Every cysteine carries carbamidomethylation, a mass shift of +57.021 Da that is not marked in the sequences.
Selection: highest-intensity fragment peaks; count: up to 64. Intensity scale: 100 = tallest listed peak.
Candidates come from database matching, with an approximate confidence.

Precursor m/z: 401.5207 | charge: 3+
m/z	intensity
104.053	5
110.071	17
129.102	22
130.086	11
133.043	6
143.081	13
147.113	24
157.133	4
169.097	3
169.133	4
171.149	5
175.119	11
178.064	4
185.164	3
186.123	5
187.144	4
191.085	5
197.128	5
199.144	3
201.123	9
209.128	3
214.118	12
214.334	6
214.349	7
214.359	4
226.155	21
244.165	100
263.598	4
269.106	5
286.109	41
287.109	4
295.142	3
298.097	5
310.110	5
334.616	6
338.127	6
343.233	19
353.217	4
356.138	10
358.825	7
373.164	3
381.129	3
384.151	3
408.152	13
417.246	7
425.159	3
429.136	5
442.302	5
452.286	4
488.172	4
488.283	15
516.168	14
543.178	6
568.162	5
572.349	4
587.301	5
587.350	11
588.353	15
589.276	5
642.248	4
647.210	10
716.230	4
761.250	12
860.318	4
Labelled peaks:
- 104.053: immonium M
- 110.071: immonium H
- 129.102: y1-H2O
- 130.086: y1-NH3
- 133.043: immonium C(cam)
- 147.113: y1
- 169.133: VP-CO internal
- 171.149: VV-CO internal
- 186.123: NV-CO internal
- 191.085: a2
- 197.128: VP internal
- 199.144: VV internal
- 214.118: NV internal
- 226.155: y2-H2O
- 244.165: y2
- 269.106: MH internal
- 298.097: HC internal
- 338.127: b3-H2O
- 343.233: y3
- 356.138: b3
- 381.129: b6++
- 429.136: MHC internal
- 442.302: y4
- 488.172: a4
- 516.168: b4
- 543.178: HCMN internal
- 647.210: b5
- 761.250: b6
- 860.318: b7
Call: SMHCMNVVPK, 99%
Molecular formula: C49H83N15O14S3
Theoretical neutral mass: 1201.5406 Da
Precursor mass error: -0.3 ppm
Share of listed intensity explained: 59%
Bonds covered: 7 of 9
Precursor neutral mass: 1201.540 Da

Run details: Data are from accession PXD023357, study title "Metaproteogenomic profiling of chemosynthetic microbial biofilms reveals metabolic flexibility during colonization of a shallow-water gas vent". The sample: organism: microbial mat metagenome (Epsilon- and Gammaproteobacteria); material: filamentous microbial biofilm; setting: shallow-water marine gas vent, about 3 m depth; extract: total protein, Laemmli buffer and urea, in-gel trypsin digest; method: label-free nanoLC-MS/MS, C18, Q Exactive HF, data-dependent acquisition. The peptides result from digestion with trypsin.